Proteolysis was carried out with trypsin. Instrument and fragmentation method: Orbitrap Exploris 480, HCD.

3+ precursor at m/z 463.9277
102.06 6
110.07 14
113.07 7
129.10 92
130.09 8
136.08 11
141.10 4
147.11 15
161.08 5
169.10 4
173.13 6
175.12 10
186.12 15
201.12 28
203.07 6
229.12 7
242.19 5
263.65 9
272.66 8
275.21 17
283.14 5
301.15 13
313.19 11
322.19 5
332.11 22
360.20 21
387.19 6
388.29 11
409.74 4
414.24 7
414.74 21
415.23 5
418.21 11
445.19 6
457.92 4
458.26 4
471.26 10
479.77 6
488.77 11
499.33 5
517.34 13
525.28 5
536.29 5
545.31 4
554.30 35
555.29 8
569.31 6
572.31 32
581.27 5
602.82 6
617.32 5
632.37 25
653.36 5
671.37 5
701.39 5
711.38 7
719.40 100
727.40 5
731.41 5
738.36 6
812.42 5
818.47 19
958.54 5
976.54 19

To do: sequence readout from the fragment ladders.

Precursor m/z 463.9277 at 3+ works out to 1388.761 Da neutral mass.

Starting from water plus a proton (19.018), the y series reads from the C-terminus:
y1 147.11: +128.09 = K
y2 275.21: +128.10 = K
y3 388.29: +113.08 = L/I
y4 517.34: +129.05 = E
y5 632.37: +115.03 = D
y6 719.40: +87.03 = S
y7 818.47: +99.07 = V
y9 976.54: +158.07 = perhaps A + S, or G + T (order unknown)
Remainder from the last y ion to MH+: 413.23 = a gap of unknown composition

b series, read from the N-terminus, starting from a proton (1.007):
b2 186.12: +185.11 = perhaps G + K (order unknown)
b3 301.15: +115.03 = D
b4 414.24: +113.09 = L/I
b5 471.26: +57.02 = G
b6 572.31: +101.05 = T
b7 671.37: +99.06 = V

These steps get as far as [185.11 Da]DLGTVSDELKK, leaving the gaps open. Leu and Ile weigh the same, so both are written L.

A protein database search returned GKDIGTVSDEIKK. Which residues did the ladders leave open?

GK accounts for the 185.11 gap (calc. 185.116).
The peptide's calculated mass is 1388.751 Da.

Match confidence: confident
Marked peaks: imm(E) at 102.06 | y1-H2O at 129.10 | y1-NH3 at 130.09 | y1 at 147.11 | b2-NH3 at 169.10 | int. TV-CO at 173.13 | b2 at 186.12 | int. TV at 201.12 | int. SD at 203.07 | int. DI at 229.12 | int. IK at 242.19 | y2 at 275.21 | b3-H2O at 283.14 | b3 at 301.15 | int. SDE at 332.11 | y6++ at 360.20 | int. DIGT at 387.19 | y3 at 388.29 | y7++ at 409.74 | b4 at 414.24 | parent-H2O+++ at 457.92 | parent-NH3+++ at 458.26 | b5 at 471.26 | y9-H2O++ at 479.77 | y9++ at 488.77 | y4-H2O at 499.33 | y4 at 517.34 | y10++ at 545.31 | b6-H2O at 554.30 | b6 at 572.31 | y11++ at 602.82 | y5 at 632.37 | b7-H2O at 653.36 | b7 at 671.37 | y6-H2O at 701.39 | y6 at 719.40 | y7 at 818.47 | y9-H2O at 958.54 | y9 at 976.54